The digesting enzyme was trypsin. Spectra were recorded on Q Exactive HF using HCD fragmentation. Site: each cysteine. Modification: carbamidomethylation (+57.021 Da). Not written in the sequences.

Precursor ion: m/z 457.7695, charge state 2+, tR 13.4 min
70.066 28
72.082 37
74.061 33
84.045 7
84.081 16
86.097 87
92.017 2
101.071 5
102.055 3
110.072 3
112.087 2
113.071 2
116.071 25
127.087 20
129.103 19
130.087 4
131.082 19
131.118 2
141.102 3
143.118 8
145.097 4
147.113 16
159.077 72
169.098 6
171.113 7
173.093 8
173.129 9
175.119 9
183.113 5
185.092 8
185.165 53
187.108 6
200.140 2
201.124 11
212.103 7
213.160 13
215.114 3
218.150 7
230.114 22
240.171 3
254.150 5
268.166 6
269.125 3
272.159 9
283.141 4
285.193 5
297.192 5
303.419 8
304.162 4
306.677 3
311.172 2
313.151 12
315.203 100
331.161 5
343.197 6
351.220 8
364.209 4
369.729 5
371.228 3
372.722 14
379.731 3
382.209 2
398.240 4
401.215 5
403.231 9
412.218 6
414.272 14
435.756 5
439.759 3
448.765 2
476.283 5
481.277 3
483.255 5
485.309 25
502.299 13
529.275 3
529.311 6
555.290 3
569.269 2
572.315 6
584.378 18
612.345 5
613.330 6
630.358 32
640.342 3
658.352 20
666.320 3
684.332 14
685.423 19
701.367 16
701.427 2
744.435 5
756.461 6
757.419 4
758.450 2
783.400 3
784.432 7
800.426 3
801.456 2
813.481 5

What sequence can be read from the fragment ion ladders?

Converting the precursor at m/z 457.7695 (2+) to neutral mass gives 913.524 Da.

y ions read from the C-terminal end; the starting point is water plus a proton (19.018):
y1 147.113: +128.095 = K
y2 218.150: +71.037 = A
y3 315.203: +97.053 = P
y4 414.272: +99.069 = V
y5 485.309: +71.037 = A
y6 584.378: +99.069 = V
y7 685.423: +101.045 = T
y8 756.461: +71.038 = A
y9 813.481: +57.020 = G
MH+ exceeds the last y ion by 101.05, corresponding to T

b series, N-terminal residue first, counted from a proton (1.007):
b2 159.077: +158.070 = maybe A + S, or G + T; order not shown
b3 230.114: +71.037 = A
b4 331.161: +101.047 = T

The spectrum matches TGATVAVPAK, whose calculated mass is 913.523 Da.

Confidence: confident, 99%
Interpreted peaks:
* 70.066 = immonium P
* 72.082 = immonium V
* 74.061 = a1
* 84.081 = immonium K-NH3
* 129.103 = y1-H2O
* 130.087 = y1-NH3
* 131.082 = a2
* 141.102 = int(PA-CO)
* 143.118 = int(VA-CO)
* 145.097 = int(AT-CO)
* 147.113 = y1
* 159.077 = b2
* 169.098 = int(PA)
* 171.113 = int(VA)
* 173.093 = int(AT)
* 200.140 = y2-H2O
* 201.124 = y2-NH3
* 212.103 = b3-H2O
* 218.150 = y2
* 230.114 = b3
* 254.150 = int(ATV-H2O)
* 268.166 = int(AVP)
* 272.159 = int(ATV)
* 297.192 = y3-H2O
* 313.151 = b4-H2O
* 315.203 = y3
* 331.161 = b4
* 343.197 = int(ATVA)
* 369.729 = y8-H2O²⁺
* 371.228 = int(TVAV)
* 398.240 = y9-H2O²⁺
* 412.218 = b5-H2O
* 414.272 = y4
* 448.765 = prec-H2O²⁺
* 483.255 = b6-H2O
* 485.309 = y5
* 584.378 = y6
* 685.423 = y7
* 756.461 = y8
* 813.481 = y9